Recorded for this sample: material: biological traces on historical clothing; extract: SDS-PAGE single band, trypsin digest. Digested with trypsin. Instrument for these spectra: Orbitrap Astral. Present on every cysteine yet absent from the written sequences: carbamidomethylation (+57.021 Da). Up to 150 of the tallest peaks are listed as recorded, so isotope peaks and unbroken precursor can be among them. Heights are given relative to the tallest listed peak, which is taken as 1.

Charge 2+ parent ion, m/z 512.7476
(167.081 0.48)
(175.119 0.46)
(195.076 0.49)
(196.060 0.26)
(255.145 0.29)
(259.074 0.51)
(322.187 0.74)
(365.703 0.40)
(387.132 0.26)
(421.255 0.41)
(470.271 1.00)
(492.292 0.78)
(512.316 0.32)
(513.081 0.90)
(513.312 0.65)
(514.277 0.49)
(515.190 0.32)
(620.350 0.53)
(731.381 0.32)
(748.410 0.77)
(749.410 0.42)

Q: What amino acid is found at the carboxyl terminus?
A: That is arginine (R).

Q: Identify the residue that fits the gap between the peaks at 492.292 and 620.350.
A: The observed gap, 128.058, agrees with the residue mass of glutamine (Q), 128.059.

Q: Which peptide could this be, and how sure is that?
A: EM(+15.99)QQAVFR [firm]

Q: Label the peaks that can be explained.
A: 175.119 [y1] | 322.187 [y2] | 421.255 [y3] | 492.292 [y4] | 620.350 [y5] | 748.410 [y6] | 731.381 [y6-NH3] | 259.074 [b2-H2O] | 387.132 [b3-H2O] | 515.190 [b4-H2O] | 749.410 [y6 13C]

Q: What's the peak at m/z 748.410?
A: The ion at m/z 748.410 is y6, corresponding to the last 6 residues (QQAVFR), charge 1+.

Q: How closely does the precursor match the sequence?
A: Theory gives m/z 512.7477; the error is then -0.1 ppm.

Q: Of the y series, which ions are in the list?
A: y1, y2, y3, y4, y5 and y6.

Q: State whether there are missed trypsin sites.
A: Missed cleavages: none.